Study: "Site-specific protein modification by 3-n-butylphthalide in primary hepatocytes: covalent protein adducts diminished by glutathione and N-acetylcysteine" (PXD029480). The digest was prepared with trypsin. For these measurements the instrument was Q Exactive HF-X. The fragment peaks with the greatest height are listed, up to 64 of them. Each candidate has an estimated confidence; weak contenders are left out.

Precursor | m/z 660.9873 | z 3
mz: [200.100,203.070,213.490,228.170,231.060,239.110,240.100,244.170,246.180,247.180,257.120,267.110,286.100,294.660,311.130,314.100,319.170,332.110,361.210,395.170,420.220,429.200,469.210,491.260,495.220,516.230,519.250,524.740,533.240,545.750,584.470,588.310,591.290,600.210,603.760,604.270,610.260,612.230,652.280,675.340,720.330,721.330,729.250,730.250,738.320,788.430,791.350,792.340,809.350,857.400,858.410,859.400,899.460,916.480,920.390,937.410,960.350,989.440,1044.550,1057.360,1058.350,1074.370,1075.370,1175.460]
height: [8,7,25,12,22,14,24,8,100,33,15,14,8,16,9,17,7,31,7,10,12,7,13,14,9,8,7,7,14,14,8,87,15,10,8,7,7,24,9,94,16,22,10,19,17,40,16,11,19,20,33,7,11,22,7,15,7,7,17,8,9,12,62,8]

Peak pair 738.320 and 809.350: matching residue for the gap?
Spacing 71.030 -> alanine (A), residue mass 71.037.

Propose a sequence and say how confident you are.
EQHSQQAQQQLSPATSGR
Est. probability: 99%

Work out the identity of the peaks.
240.100 -> b2-H2O; 294.660 -> y6(2+); 319.170 -> y3; 395.170 -> b3; 420.220 -> y4; 469.210 -> b8(2+); 491.260 -> y5; 533.240 -> b9(2+); 588.310 -> y6; 610.260 -> b5; 675.340 -> y7; 738.320 -> b6; 788.430 -> y8; 791.350 -> b7-H2O; 792.340 -> b7-NH3; 809.350 -> b7; 899.460 -> y9-NH3; 916.480 -> y9; 920.390 -> b8-NH3; 937.410 -> b8; 1044.550 -> y10

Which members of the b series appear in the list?
b3, b5, b6, b7, b8 and b9.

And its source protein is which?
Torsin-1A-interacting protein 1 (Tor1aip1, Q5PQX1), residues 131 to 148.